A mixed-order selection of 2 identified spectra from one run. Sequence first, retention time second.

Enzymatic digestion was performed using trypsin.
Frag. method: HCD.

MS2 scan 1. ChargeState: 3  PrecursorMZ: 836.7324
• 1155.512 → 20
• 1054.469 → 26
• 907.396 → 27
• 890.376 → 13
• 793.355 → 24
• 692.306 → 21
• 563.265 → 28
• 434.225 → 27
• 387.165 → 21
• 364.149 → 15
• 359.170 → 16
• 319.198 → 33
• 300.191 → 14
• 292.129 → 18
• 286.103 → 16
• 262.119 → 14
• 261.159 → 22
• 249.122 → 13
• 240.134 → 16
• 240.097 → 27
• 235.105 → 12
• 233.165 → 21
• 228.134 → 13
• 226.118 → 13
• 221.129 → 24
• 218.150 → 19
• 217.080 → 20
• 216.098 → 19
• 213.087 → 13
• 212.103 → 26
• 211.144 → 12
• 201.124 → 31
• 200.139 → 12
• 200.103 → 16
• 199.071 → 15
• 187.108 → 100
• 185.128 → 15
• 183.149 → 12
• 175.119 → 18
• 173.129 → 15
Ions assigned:
  218.150 y(2)+
  319.198 y(3)+
  434.225 y(4)+
  563.265 y(5)+
  692.306 y(6)+
  793.355 y(7)+
  907.396 y(8)+
  1054.469 y(9)+
  1155.512 y(10)+
  187.108 b(2)+
  300.191 b(3)+
  200.139 y(2)-H2O+
  201.124 y(2)-NH3+
  890.376 y(8)-NH3+
  185.128 int. LA
  199.071 int. SE-H2O
  200.103 int. AQ
  216.098 int. NT
  217.080 int. SE
  221.129 int. TF-CO
  233.165 int. FL-CO
  235.105 int. FS
  249.122 int. TF
  261.159 int. FL
  262.119 int. FN
  292.129 int. SGF
  364.149 int. SEF
Potential peptides:
#1 SVLSGFSSEFLAQTFNTEEDTAK | 99%
Elution time: 68.4 minutes

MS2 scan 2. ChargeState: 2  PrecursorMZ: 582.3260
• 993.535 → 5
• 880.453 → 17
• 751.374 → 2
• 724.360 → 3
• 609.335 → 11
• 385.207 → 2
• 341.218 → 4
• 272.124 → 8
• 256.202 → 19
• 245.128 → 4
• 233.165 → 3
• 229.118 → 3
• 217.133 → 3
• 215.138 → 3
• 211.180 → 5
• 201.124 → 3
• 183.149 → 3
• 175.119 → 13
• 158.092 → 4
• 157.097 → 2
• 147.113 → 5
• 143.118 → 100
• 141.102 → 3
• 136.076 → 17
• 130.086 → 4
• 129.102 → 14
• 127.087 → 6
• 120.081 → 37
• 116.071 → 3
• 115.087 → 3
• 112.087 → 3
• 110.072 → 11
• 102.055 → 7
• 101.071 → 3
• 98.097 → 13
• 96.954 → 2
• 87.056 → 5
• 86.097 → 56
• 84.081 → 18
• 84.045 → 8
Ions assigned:
  175.119 y(1)+
  609.335 y(5)+
  724.360 y(6)+
  880.453 y(8)+
  993.535 y(9)+
  341.218 b(3)+
  158.092 y(1)-NH3+
  245.128 y(2)-NH3+
  143.118 a(1)+
  256.202 a(2)+
  129.102 int. GV-CO
  157.097 int. GV
  201.124 int. DL-CO
  229.118 int. DL
  272.124 int. GVD
  385.207 int. IGVD
  86.097 imm. L/I
  112.087 imm. R-NH3
  120.081 imm. F
Potential peptides:
#1 (cam)-IIGVDLFSSR | 90%
Elution time: 54.2 minutes